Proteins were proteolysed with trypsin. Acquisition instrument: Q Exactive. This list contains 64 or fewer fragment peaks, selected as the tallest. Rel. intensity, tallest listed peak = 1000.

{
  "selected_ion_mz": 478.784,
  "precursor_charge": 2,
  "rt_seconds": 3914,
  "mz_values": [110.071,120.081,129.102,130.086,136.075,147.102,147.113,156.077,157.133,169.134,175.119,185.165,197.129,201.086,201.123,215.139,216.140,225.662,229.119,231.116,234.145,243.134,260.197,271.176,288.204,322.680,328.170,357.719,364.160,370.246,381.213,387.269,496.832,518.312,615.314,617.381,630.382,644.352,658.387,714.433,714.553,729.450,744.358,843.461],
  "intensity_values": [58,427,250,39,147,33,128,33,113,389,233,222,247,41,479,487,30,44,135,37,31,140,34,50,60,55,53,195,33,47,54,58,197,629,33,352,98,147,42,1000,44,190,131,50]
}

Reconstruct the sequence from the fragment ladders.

At charge 2+, a precursor m/z of 478.784 gives a neutral mass of 955.553 Da.

y series, read from the C-terminus, starting from water plus a proton (19.018):
y1 175.119: +156.101 = R
y2 288.204: +113.085 = L/I
y3 387.269: +99.065 = V
y4 518.312: +131.043 = M
y5 617.381: +99.069 = V
y6 714.433: +97.052 = P
Beyond the last y ion, up to the whole peptide (MH+): 242.13 = maybe E + L/I, or K + N; order not shown

What the steps support is [gap 242.13]PVMVLR; they leave the rest open. L = Leu or Ile.

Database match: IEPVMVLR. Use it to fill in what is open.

IE weighs 242.127, for the gap of 242.13.
Its calculated mass is 955.552 Da, and the precursor gives 955.553.

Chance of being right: 0.99
Ion assignments: 175.119 = y1, 288.204 = y2, 387.269 = y3, 518.312 = y4, 617.381 = y5, 714.433 = y6, 357.719 = y6(2+), 243.134 = b2, 271.176 = y2-NH3, 370.246 = y3-NH3, 215.139 = a2, 169.134 = int. PV-CO, 197.129 = int. PV, 231.116 = int. VM, 328.170 = int. PVM, 216.140 = a2 M+1